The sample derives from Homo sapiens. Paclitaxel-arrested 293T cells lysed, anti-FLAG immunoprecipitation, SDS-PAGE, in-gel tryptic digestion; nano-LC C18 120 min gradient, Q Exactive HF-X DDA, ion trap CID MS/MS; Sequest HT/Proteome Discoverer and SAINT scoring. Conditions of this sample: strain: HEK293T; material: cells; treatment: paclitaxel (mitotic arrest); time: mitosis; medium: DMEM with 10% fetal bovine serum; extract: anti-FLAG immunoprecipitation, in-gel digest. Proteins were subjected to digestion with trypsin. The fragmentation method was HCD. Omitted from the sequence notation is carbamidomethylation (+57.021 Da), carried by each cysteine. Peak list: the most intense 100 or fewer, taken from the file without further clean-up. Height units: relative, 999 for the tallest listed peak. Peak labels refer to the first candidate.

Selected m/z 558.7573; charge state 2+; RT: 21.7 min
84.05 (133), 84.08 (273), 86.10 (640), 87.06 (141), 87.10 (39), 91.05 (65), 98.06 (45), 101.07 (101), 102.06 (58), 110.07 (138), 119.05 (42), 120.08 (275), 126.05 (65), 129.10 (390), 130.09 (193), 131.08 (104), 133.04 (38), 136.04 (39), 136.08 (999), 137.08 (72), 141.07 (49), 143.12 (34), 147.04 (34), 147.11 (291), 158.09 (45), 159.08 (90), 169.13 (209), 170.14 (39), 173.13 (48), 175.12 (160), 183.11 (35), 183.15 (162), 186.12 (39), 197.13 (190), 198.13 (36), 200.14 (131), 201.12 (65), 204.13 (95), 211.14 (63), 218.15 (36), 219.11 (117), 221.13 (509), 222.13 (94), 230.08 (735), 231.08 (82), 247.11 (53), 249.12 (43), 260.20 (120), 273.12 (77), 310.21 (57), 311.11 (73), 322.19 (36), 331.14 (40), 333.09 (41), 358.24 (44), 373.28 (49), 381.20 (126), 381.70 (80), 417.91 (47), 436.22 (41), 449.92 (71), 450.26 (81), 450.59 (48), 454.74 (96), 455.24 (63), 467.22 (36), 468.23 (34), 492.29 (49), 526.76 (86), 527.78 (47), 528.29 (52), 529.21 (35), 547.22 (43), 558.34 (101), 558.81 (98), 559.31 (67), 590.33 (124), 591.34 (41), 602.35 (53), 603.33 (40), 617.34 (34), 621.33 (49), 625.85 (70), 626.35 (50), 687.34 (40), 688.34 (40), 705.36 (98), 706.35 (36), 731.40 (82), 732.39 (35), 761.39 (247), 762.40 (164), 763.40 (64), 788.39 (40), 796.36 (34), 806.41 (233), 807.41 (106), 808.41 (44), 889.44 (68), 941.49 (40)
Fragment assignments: y1 +K at 147.11, y2 +L at 260.20, y3 +L at 373.28, y5 +GC at 590.33, y6 +D at 705.36, y7 +T at 806.41, b2 +YM[+15.9949] at 311.11, y1-H2O at 129.10, y1-NH3 at 130.09, y6-H2O at 687.34, y7-H2O at 788.39, y8-CH4SO at 889.44, b2-CH4SO at 247.11, prec-CH4SO 2+ at 526.76, internal GCL at 331.14, internal DGC at 333.09, K-NH3 immonium at 84.08, L/I immonium at 86.10, C(cam) immonium at 133.04, Y immonium at 136.08, L/I immonium 13C at 87.10, Y immonium 13C at 137.08, y5 13C at 591.34, y7 13C at 807.41, y7 13C2 at 808.41
Potential peptides:
1. YM[+15.9949]TDGCLLK (99%)
Mods: oxidation on M2
Formula: C47H77N11O16S2
Calculated mass: 1115.4991 Da
Backbone bonds with an ion: 6 of 8
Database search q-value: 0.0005
Protein match: Probable ATP-dependent RNA helicase DHX40 (DHX40, Q8IX18)
Stretches of unproven order: Y1-M2, G5-C6